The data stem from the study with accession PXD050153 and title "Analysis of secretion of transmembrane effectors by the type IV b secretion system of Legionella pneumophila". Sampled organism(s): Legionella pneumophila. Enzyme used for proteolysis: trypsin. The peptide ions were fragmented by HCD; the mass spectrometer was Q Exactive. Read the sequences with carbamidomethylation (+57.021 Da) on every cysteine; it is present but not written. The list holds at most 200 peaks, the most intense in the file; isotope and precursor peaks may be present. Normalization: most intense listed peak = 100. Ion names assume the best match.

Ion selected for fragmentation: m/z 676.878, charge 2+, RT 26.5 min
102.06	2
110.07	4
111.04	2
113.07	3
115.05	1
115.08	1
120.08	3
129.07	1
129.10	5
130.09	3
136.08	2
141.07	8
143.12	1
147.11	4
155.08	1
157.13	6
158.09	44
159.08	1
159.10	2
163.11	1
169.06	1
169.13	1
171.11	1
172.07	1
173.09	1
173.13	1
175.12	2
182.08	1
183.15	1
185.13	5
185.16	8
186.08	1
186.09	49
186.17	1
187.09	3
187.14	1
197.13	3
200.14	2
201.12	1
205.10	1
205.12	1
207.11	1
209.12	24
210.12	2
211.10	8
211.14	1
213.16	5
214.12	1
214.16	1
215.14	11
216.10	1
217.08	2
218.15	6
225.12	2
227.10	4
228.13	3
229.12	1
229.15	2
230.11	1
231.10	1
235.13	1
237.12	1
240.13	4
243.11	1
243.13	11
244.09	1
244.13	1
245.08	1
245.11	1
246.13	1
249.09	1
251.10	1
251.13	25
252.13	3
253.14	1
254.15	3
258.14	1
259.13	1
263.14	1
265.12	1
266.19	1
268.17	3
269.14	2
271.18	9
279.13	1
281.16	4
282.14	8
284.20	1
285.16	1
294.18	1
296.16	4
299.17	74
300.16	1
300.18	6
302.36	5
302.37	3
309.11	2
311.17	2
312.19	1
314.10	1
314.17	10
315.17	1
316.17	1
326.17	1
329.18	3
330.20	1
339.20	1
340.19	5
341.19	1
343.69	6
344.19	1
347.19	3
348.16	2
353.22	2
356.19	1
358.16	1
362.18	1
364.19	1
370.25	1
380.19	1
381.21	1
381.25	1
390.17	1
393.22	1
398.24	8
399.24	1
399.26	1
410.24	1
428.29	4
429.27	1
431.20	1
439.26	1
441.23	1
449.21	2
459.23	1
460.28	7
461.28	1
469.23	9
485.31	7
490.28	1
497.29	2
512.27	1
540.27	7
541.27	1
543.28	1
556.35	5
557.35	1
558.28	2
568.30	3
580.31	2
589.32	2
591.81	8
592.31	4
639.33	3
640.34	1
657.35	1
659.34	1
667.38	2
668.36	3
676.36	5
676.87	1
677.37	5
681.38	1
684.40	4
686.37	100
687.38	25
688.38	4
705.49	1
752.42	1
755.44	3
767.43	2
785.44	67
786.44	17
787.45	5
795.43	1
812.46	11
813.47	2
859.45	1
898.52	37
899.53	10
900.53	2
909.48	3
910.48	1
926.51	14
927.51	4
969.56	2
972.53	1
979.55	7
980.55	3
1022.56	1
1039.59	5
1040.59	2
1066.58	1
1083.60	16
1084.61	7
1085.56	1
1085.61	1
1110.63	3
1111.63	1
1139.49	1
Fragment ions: y10+ 926.51, b2+ 243.13, y9+ 812.46, a2+ 215.14, b3+ 314.17, y5+ 485.31, y2+ 218.15, y6+ 556.35, y1-H2O+ 129.10, y11+ 1039.59, y1+ 147.11, y4+ 428.29, y10+ 13C 927.51, b3-H2O+ 296.16, y7+ 684.40, y12+ 1110.63, precursor-NH3++ 668.36, y10-NH3+ 909.48, y8+ 755.44, y1-NH3+ 130.09, y9+ 13C 813.47, y2-H2O+ 200.14, b2-H2O+ 225.12, a1+ 102.06, y11+ 13C 1040.59, b6-H2O+ 580.31, y7-NH3+ 667.38, y11-NH3+ 1022.56, y2-NH3+ 201.12, y12+ 13C 1111.63, y10-NH3+ 13C 910.48, y6+ 13C 557.35, b3+ 13C 315.17
Potential peptides:
  ELALNGAQAGPLAK, probability 0.90
Mods: none | Share of listed intensity explained: 15% | Stretches of unproven order: E1-L2, P11-L12